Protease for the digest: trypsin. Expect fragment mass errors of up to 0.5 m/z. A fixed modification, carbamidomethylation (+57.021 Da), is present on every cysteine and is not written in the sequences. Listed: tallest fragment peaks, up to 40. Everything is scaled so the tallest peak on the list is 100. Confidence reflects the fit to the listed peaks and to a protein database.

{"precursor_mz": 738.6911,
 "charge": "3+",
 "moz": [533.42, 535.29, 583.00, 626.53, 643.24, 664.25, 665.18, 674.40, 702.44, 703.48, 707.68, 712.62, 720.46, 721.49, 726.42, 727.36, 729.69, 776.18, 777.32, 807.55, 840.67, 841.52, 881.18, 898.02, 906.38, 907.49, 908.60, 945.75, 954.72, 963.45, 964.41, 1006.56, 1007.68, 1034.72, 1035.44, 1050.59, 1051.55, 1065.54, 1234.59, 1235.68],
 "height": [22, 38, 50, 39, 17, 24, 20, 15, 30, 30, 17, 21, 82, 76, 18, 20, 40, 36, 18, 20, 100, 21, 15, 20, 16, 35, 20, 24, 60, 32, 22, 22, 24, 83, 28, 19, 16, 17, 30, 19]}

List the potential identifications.
HLEDLAESLGVSGELEDLCK
Probability: 0.99

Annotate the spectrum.
y4 (535.29) | y5 (664.25) | y7 (906.38) | y8 (963.45) | y9 (1050.59) | b10 (1065.54) | b10++ (533.42) | b11++ (583.00) | b12++ (626.53) | b15++ (776.18) | b16++ (840.67) | b17++ (898.02) | b18++ (954.72) | b19++ (1034.72) | b18-H2O++ (945.75) | y8 isotope (964.41) | y9 isotope (1051.55)

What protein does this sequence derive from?
long-chain-fatty-acid--CoA ligase (A0A8W8IL50), residues 584 to 603 (not unique: other genes encoding it, 1).